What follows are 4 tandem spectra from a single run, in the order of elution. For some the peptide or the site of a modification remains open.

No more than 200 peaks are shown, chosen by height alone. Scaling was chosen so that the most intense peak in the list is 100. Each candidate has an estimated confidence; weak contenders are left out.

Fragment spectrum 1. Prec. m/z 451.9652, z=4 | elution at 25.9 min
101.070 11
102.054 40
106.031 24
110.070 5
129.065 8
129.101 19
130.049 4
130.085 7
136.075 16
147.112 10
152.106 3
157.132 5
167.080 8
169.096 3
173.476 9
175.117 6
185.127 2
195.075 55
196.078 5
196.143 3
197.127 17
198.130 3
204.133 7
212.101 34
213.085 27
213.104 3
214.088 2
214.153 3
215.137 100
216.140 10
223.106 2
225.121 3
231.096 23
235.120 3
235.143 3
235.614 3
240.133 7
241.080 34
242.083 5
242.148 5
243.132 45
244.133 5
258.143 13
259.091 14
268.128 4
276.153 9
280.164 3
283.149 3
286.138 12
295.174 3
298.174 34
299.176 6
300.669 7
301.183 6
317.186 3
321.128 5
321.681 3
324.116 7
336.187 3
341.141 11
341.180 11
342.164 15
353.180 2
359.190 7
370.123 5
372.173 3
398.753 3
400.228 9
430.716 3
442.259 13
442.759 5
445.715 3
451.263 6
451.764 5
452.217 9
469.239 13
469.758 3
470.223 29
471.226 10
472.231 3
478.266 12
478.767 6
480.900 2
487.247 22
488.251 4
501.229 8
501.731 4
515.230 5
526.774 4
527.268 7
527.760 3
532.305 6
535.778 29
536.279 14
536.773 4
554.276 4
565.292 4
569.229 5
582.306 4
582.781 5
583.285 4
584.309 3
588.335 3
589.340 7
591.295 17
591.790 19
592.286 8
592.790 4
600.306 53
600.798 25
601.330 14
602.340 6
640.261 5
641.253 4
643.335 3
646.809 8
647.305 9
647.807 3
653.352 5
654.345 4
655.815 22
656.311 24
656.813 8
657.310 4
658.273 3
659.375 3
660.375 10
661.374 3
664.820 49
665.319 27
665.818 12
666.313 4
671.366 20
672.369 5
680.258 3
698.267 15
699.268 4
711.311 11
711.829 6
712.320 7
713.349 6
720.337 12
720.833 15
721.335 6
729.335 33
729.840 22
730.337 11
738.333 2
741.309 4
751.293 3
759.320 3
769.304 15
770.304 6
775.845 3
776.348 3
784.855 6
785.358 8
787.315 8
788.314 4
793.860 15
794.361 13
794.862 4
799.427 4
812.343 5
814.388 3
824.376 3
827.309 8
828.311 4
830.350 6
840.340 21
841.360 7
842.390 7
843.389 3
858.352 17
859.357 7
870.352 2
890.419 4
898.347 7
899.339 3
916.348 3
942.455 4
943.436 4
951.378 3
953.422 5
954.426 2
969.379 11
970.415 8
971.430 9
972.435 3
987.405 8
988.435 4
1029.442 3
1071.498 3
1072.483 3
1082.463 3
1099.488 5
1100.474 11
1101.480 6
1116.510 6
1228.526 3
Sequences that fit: unidentified

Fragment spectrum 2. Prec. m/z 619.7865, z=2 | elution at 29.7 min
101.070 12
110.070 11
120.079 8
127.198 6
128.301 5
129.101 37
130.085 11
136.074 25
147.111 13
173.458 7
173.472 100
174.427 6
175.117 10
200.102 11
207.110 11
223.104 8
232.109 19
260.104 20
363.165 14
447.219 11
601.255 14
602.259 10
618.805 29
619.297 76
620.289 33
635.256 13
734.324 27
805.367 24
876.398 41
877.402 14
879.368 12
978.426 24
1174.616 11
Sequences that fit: {"YAQAAVEDSER": "95%"}
Precursor mass error: +0.8 ppm
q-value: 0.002
Stretches of unproven order: Y1-Q3, E7-E10
Assigned peaks: 101.070 = Imm-Q; 136.074 = Imm-Y; 175.117 = y1; 207.110 = a2; 363.165 = b3; 635.256 = y5; 734.324 = y6; 805.367 = y7; 876.398 = y8; 877.402 = y8 M+1

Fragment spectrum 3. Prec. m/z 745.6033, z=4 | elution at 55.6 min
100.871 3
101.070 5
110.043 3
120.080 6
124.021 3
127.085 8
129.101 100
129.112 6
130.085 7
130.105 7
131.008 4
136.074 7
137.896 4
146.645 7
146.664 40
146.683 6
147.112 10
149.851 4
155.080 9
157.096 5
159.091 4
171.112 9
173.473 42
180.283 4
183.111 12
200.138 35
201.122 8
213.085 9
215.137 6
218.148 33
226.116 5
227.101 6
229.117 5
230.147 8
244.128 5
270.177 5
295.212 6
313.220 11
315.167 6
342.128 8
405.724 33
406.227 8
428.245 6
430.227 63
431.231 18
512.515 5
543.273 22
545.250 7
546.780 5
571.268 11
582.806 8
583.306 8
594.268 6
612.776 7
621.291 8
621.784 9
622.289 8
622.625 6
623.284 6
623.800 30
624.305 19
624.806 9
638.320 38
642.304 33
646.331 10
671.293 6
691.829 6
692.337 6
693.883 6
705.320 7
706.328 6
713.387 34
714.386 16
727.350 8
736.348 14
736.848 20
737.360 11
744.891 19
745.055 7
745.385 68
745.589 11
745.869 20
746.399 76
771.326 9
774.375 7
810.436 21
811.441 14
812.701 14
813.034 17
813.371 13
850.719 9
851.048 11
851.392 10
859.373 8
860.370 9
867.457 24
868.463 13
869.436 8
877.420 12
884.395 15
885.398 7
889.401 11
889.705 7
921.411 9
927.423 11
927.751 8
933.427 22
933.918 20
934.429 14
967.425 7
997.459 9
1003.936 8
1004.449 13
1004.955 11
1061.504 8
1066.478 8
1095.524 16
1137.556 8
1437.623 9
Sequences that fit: no confident match

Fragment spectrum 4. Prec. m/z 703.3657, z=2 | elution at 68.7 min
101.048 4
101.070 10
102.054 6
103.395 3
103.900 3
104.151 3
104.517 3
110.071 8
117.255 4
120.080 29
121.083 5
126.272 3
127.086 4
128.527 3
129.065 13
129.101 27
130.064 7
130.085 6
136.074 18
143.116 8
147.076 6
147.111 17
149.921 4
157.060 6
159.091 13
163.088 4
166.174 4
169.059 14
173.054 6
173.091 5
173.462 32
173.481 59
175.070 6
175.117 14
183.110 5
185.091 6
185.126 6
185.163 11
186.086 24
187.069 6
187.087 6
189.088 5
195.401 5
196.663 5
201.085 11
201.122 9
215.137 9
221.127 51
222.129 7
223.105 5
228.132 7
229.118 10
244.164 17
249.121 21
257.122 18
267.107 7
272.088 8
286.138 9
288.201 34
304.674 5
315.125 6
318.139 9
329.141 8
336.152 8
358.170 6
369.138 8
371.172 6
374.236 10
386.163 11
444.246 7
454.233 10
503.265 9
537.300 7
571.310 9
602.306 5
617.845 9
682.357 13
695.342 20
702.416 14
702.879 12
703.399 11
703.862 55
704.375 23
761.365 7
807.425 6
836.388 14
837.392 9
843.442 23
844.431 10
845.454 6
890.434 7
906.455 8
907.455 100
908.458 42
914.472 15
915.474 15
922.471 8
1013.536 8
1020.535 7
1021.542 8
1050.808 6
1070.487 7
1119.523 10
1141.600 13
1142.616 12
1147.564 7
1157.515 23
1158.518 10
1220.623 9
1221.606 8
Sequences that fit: {"GQAEIPC[Carbamidomethyl]LYNLK": "85%"}
Precursor mass error: +6.9 ppm
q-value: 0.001
Stretches of unproven order: G1-Q2, P6-L8, N10-L11
Assigned peaks: 101.070 = Imm-Q; 102.054 = Imm-E; 129.101 = y1-18; 130.085 = y1-17; 136.074 = Imm-Y; 147.111 = y1; 169.059 = b2-17; 186.086 = b2; 187.087 = b2 M+1; 257.122 = b3; 329.141 = internal QAE; 358.170 = a4; 369.138 = b4-17; 371.172 = internal IPC[Carbamidomethyl]; 374.236 = y3; 386.163 = b4; 454.233 = y7^2+; 537.300 = y4; 602.306 = y10-17^2+; 890.434 = y7-17; 907.455 = y7; 908.458 = y7 M+1; 1020.535 = y8; 1021.542 = y8 M+1; 1220.623 = y10

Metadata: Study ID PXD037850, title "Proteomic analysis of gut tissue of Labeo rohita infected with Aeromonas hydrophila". Organism of origin: Labeo rohita. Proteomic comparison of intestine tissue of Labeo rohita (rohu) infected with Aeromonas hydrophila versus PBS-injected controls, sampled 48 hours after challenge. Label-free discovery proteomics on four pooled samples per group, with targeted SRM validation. SDS lysis, FASP trypsin digestion, C18 tip cleanup; 1 ug peptides on Easy-nLC 1200 with Orbitrap Fusion, 120 min gradient, DDA, label-free quantification. Sample details: material: intestine tissue; treatment: vehicle (PBS injection); time: 48 hours post infection. Proteolysis: trypsin. Measured on Orbitrap Fusion (HCD).